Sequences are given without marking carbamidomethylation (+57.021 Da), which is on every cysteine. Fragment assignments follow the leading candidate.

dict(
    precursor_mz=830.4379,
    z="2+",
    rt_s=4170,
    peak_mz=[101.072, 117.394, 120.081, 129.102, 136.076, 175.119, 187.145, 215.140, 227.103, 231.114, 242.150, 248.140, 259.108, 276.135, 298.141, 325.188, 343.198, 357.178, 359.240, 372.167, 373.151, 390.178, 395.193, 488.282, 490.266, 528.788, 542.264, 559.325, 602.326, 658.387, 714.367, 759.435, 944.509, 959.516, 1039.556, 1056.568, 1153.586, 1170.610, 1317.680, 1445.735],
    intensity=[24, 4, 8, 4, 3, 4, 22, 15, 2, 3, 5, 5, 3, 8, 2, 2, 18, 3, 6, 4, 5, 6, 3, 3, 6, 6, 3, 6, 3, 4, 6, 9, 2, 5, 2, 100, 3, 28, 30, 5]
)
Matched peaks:
* 101.072 = imm(Q)
* 120.081 = imm(F)
* 175.119 = y1
* 187.145 = a2
* 215.140 = b2
* 227.103 = int. PE
* 242.150 = int. LQ
* 248.140 = int. QF-CO
* 276.135 = int. QF
* 298.141 = int. PEA
* 325.188 = b3-H2O
* 343.198 = b3
* 359.240 = y3
* 390.178 = int. QFN
* 488.282 = y4
* 490.266 = b4
* 528.788 = y10++
* 559.325 = y5
* 658.387 = y6
* 714.367 = y13-H2O++
* 759.435 = y7
* 959.516 = y9
* 1056.568 = y10
* 1153.586 = y11-NH3
* 1170.610 = y11
* 1317.680 = y12
* 1445.735 = y13
Best hit: TLQFNPEATVAEALR
Assignment confidence: 0.99
PTMs: none; Chemical formula: C73H118N20O24; Calculated mass: 1658.8628 Da; Error: -0.9 ppm; Cleavages seen: 11 of 14; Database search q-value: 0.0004; Protein match: Talin-2-like (LOC116304195, A0A6P8IU60); Protein positions: 17-31; Measured neutral mass: 1658.861 Da

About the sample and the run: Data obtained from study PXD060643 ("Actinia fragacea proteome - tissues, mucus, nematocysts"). Derived from Actinia fragacea. Conditions of this sample: extract: SDT buffer protein extract, trypsin digest. Proteolysis: trypsin. Spectra were acquired by HCD fragmentation; the instrument was Q Exactive HF.